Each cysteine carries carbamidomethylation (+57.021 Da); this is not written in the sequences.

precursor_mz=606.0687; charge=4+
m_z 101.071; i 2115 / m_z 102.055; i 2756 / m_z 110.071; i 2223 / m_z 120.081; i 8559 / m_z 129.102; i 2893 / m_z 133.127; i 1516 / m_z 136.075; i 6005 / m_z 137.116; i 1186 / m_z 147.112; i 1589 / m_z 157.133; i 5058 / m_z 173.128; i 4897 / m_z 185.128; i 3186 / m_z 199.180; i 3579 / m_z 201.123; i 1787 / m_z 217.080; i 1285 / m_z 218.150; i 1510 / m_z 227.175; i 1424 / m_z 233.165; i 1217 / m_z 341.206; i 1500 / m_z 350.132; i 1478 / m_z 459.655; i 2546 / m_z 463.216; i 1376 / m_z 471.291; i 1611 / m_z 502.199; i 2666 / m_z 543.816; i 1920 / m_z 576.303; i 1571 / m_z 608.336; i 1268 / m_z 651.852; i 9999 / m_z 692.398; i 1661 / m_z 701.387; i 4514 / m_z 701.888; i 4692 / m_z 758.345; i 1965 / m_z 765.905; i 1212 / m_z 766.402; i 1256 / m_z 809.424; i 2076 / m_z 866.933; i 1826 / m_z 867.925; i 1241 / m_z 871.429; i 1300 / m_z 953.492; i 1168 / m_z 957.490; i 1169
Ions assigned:
147.11,y1
218.15,y2
543.82,y11(2+)
608.34,y12(2+)
651.85,y13(2+)
701.39,y14(2+)
765.91,y15(2+)
809.42,y16(2+)
866.93,y17(2+)
227.18,b2
576.30,b5
129.10,y1-H2O
201.12,y2-NH3
199.18,a2
157.13,int(LA-CO)
185.13,int(LA)
217.08,int(SE)
350.13,int(SDF)
463.22,int(LSDF)
102.06,immonium E
120.08,immonium F
701.89,y14(2+) iso1
766.40,y15(2+) iso1
Peptide call: LLSDFLDSEVSELRTGAAEGLAK (99%)
Theoretical neutral mass: 2420.2435 Da | Matched intensity: 65% | Bonds covered: 11 of 22 | Taxon: Homo sapiens

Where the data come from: The sample analysed here came from Homo sapiens. Sample conditions: extract: whole proteome; method: triplex SILAC (light/medium/heavy), basic reversed-phase fractionation, Q Exactive; silac mix: light lenalidomide 1 uM, medium lenalidomide 10 uM, heavy DMSO; fraction: 12. Proteins were digested with trypsin. MS2 fragmentation method: HCD.